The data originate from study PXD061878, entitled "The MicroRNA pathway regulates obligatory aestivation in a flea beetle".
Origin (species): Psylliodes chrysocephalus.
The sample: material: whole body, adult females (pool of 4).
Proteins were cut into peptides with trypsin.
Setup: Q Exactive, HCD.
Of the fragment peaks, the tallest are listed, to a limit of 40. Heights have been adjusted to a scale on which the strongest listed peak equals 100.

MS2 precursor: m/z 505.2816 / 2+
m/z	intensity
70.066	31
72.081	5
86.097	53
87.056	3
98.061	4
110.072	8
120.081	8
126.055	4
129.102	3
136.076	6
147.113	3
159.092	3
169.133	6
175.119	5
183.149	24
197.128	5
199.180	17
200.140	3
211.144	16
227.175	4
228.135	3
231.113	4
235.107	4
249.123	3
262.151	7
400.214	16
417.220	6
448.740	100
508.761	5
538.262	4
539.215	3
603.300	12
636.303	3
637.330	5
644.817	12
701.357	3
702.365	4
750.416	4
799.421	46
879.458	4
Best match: IPPVWGANR
How sure: confident, 99%
Next best: none in contention
Theoretical neutral mass: 1008.5505 Da | Explained intensity: 73% | Bond coverage: 6 of 8 | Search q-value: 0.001 | Protein: Ig-like domain-containing protein (PSYICH_LOCUS13317, A0A9P0D3B4) | Organism: Psylliodes chrysocephalus | Neutral mass: 1008.549 Da | Residues the ladder does not order: G6-N8
Assignments:
70.066	31	P immonium
72.081	5	V immonium
86.097	53	L/I immonium
87.056	3	N immonium
98.061	4	?
110.072	8	?
120.081	8	?
126.055	4	?
129.102	3	?
136.076	6	?
147.113	3	?
159.092	3	W immonium
169.133	6	internal PV-CO
175.119	5	y1
183.149	24	a2
197.128	5	internal PV
199.180	17	?
200.140	3	?
211.144	16	b2
227.175	4	?
228.135	3	?
231.113	4	?
235.107	4	?
249.123	3	?
262.151	7	?
400.214	16	y7 2+
417.220	6	y4
448.740	100	y8 2+
508.761	5	?
538.262	4	?
539.215	3	?
603.300	12	y5
636.303	3	?
637.330	5	?
644.817	12	?
701.357	3	?
702.365	4	y6
750.416	4	?
799.421	46	y7
879.458	4	?
Apparently also in the isolation window: LLSANHEIVFESR/3 at m/z 505.60, with 227.175 = b2, 262.151 = y2, 538.262 = y4, 637.330 = y5, 750.416 = y6, 879.458 = y7